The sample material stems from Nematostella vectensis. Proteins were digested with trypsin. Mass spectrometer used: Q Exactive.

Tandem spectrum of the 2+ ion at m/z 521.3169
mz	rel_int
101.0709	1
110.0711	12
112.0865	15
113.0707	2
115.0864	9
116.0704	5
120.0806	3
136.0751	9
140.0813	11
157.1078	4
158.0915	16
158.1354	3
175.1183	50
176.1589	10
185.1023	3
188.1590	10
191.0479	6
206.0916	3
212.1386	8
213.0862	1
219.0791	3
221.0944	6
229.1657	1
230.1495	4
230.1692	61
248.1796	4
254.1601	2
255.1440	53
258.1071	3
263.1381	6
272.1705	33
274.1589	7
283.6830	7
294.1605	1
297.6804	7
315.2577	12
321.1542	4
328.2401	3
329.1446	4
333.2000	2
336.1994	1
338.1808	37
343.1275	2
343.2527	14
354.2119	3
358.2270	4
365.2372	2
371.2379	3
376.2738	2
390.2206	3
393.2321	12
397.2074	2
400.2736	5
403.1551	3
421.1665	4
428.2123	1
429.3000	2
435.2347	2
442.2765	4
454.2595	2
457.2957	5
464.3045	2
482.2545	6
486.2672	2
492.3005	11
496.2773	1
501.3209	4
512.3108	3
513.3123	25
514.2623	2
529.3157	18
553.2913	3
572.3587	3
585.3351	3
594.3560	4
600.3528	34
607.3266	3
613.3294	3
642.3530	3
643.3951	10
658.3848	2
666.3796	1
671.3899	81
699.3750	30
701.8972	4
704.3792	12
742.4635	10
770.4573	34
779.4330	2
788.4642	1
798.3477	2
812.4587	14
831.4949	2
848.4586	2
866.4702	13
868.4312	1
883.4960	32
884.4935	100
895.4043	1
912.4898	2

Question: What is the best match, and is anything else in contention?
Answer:
  (tmt)-LGEAAVPR, probability 99%

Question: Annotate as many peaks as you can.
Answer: y_1+ at 175.1183 | y_2+ at 272.1705 | y_3+ at 371.2379 | y_4+ at 442.2765 | y_5+ at 513.3123 | y_6+ at 642.3530 | y_7+ at 699.3750 | b_1+ at 343.2527 | b_2+ at 400.2736 | b_3+ at 529.3157 | b_4+ at 600.3528 | b_5+ at 671.3899 | b_6+ at 770.4573 | y_1-H2O+ at 157.1078 | y_1-NH3+ at 158.0915 | y_2-H2O+ at 254.1601 | y_2-NH3+ at 255.1440 | y_3-NH3+ at 354.2119 | a_1+ at 315.2577 | a_3+ at 501.3209 | a_4+ at 572.3587 | a_5+ at 643.3951 | a_6+ at 742.4635 | p-H2O++ at 512.3108 | internal-GEA at 258.1071 | internal-GEAA at 329.1446 | imm. R-NH3 at 112.0865 | cleaved tag at 230.1692

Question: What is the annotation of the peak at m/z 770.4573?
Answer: m/z 770.4573 is labelled b_6+, which refers to the first 6 residues (LGEAAV), charge 1+.

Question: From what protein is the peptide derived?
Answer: Septin-type G domain-containing protein (NEMVEDRAFT_v1g223708, A7T898), residues 76 to 83.

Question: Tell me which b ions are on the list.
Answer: b1, b2, b3, b4, b5 and b6.

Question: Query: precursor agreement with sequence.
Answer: The expected m/z is 521.3163, making the error +1.1 ppm.